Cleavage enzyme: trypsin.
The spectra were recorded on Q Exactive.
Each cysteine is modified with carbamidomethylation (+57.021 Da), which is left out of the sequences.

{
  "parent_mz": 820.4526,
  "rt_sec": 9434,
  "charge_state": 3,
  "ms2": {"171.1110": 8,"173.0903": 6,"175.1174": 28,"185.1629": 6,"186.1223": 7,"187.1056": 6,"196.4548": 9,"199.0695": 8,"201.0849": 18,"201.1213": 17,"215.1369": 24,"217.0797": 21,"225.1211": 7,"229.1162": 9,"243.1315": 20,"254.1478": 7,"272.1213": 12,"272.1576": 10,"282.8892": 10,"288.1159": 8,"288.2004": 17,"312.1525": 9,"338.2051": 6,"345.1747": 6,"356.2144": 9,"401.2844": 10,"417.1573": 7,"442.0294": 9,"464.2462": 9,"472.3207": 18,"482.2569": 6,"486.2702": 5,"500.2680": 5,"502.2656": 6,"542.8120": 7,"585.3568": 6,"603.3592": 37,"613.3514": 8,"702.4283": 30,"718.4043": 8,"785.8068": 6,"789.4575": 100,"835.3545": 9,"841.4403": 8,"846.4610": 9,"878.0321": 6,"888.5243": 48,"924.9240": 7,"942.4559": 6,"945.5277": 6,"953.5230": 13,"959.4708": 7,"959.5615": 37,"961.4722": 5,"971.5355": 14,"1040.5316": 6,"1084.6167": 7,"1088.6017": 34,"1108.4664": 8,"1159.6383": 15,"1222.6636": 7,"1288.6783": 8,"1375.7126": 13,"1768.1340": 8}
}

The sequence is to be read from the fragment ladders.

The neutral mass of the precursor (m/z 820.4526, 3+) is 2458.336 Da.

y-ion series, C-terminus onward, starting at 19.018 (water plus a proton):
y1 175.1174: +156.0996 = R
y2 288.2004: +113.0830 = L/I
y3 401.2844: +113.0840 = L/I
y4 472.3207: +71.0363 = A
y5 603.3592: +131.0385 = M
y6 702.4283: +99.0691 = V
y7 789.4575: +87.0292 = S
y8 888.5243: +99.0668 = V
y9 959.5615: +71.0372 = A
y10 1088.6017: +129.0402 = E
y11 1159.6383: +71.0366 = A
y12 1288.6783: +129.0400 = E
y13 1375.7126: +87.0343 = S
Final y -> MH+: 1083.63 = an unread stretch

Here is the b series, read from the N-terminus and starting from a proton (1.007):
b2 243.1315: +242.1242 = possibly E + L/I, or K + N (order not shown)
b3 356.2144: +113.0829 = L/I
b5 500.2680: +144.0536 = possibly G + S (order not shown)
b6 613.3514: +113.0834 = L/I
b? 971.5355: +358.1841 = an unread stretch
b? 1084.6167: +113.0812 = L/I

From these steps alone: {242.1242}L{144.0536}L{358.1841}LSEAEAVSVMALLR. I and L are not distinguished.

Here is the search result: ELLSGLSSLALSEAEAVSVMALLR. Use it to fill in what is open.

EL accounts for the 242.1242 gap (calc. 242.127).
SG accounts for the 144.0536 gap (calc. 144.053).
SSLA accounts for the 358.1841 gap (calc. 358.185).
Peptide mass: 2458.335 Da (calculated).

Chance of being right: 0.99
Ions assigned:
y(1): 175.1174
y(2): 288.2004
y(3): 401.2844
y(4): 472.3207
y(5): 603.3592
y(6): 702.4283
y(7): 789.4575
y(8): 888.5243
y(9): 959.5615
y(10): 1088.6017
y(11): 1159.6383
y(12): 1288.6783
y(13): 1375.7126
b(2): 243.1315
b(3): 356.2144
b(5): 500.2680
b(6): 613.3514
b(10): 971.5355
b(11): 1084.6167
b(2)-H2O: 225.1211
b(3)-H2O: 338.2051
b(5)-H2O: 482.2569
b(10)-H2O: 953.5230
a(2): 215.1369
a(6): 585.3568
int. GL: 171.1110
int. EA-CO: 173.0903
int. VS: 187.1056
int. SE-H2O: 199.0695
int. EA: 201.0849
int. LS: 201.1213
int. SE: 217.0797
int. SLA-H2O: 254.1478
int. AEA: 272.1213
int. SLA: 272.1576
int. SEA: 288.1159
int. SGLS: 345.1747
int. SEAE: 417.1573